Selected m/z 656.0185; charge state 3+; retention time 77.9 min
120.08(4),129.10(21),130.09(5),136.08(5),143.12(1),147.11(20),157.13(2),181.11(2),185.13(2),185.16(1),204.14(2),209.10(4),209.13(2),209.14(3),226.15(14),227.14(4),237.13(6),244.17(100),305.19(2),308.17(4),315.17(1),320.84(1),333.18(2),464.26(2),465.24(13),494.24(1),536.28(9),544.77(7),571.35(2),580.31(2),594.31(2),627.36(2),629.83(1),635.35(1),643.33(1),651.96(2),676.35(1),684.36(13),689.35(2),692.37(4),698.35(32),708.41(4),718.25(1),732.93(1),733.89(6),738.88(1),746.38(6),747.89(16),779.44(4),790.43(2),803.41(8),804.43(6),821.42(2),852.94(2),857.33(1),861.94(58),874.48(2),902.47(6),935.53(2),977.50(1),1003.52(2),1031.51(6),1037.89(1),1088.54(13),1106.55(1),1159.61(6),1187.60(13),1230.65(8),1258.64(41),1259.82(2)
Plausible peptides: {"ALERFEGVEGVAHVIDPK": 0.99}
Monoisotopic mass: 1965.0320 Da; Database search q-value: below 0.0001; Taxon: Trichoplusia ni; Neutral mass: 1965.034 Da; Residues whose order the peaks leave open: A1-L2, E3-E6
Identified fragments: F immonium at 120.08; y1-H2O+ at 129.10; y1-NH3+ at 130.09; y1+ at 147.11; a2+ at 157.13; int(AH-CO) at 181.11; b2+ at 185.13; int(AH) at 209.10; int(HV-CO) at 209.14; y2-H2O+ at 226.15; y2-NH3+ at 227.14; int(HV) at 237.13; y2+ at 244.17; int(VAH) at 308.17; int(HVID) at 465.24; b10++ at 544.77; y5+ at 571.35; b11++ at 594.31; b12++ at 629.83; b13-H2O++ at 689.35; b13++ at 698.35; y6+ at 708.41; b14-H2O++ at 738.88; b6+ at 746.38; b14++ at 747.89; y7+ at 779.44; b7+ at 803.41; b15++ at 804.43; b16-H2O++ at 852.94; b16++ at 861.94; a8+ at 874.48; b8+ at 902.47; y9+ at 935.53; a9+ at 1003.52; b9+ at 1031.51; b10+ at 1088.54; a11+ at 1159.61; b11+ at 1187.60; a12+ at 1230.65; b12+ at 1258.64

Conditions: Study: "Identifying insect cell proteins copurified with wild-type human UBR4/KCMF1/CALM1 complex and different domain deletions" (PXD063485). Organism: Trichoplusia ni. Experimental condition: strain: High Five cells; material: purified recombinant human UBR4/KCMF1/CALM1 complex with copurified insect proteins; extract: HisTrap affinity and size-exclusion purification. Enzymatic digestion was performed using trypsin. Spectra were acquired by HCD fragmentation; the instrument was Orbitrap Exploris 480.